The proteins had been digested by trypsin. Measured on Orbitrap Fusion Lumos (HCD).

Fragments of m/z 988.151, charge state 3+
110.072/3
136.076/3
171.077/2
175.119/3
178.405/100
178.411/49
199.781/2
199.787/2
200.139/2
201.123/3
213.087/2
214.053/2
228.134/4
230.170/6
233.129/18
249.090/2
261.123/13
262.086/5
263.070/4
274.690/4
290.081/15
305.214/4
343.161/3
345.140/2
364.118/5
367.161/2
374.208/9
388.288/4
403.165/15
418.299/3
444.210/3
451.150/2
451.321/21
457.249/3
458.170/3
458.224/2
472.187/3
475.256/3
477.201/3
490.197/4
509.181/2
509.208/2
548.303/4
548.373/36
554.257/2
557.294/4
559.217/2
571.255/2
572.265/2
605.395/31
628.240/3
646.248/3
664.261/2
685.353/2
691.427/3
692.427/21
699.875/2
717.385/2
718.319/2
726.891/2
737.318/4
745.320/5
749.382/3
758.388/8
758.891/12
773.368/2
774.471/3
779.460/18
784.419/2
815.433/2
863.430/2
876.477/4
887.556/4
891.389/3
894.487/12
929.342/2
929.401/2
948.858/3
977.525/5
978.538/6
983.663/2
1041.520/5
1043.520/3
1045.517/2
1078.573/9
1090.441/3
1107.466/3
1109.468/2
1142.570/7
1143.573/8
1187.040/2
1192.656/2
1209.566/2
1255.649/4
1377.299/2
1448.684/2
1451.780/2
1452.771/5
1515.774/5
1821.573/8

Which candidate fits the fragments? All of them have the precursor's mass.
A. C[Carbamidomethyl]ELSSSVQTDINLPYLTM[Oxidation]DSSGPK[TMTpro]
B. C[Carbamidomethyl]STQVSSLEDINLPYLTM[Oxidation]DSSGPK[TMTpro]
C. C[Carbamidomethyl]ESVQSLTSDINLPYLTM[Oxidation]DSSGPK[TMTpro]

The answer is A.

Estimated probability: 99%
Peak assignments:
451.321 → y1
548.373 → y2
274.690 → y2++
605.395 → y3
692.427 → y4
779.460 → y5
894.487 → y6
1041.520 → y7
1142.570 → y8
1255.649 → y9
1515.774 → y11
758.388 → y11++
290.081 → b2
403.165 → b3
490.197 → b4
664.261 → b6
891.389 → b8
1107.466 → b10
876.477 → y6-H2O
977.525 → y7-CH4SO
1078.573 → y8-CH4SO
1451.780 → y11-CH4SO
749.382 → y11-H2O++
472.187 → b4-H2O
559.217 → b5-H2O
646.248 → b6-H2O
745.320 → b7-H2O
1090.441 → b10-NH3
262.086 → a2
343.161 → int(DIN)
345.140 → int(QTD)
364.118 → int(TM[Oxidation]D)
374.208 → int(LPY)
444.210 → int(VQTD)
451.150 → int(TM[Oxidation]DS)
458.224 → int(QTDI)
475.256 → int(PYLT)
477.201 → int(LTM[Oxidation]D)
737.318 → int(PYLTM[Oxidation]D)
136.076 → immonium Y
305.214 → intact tag
758.891 → y11++ 13C
1143.573 → y8 13C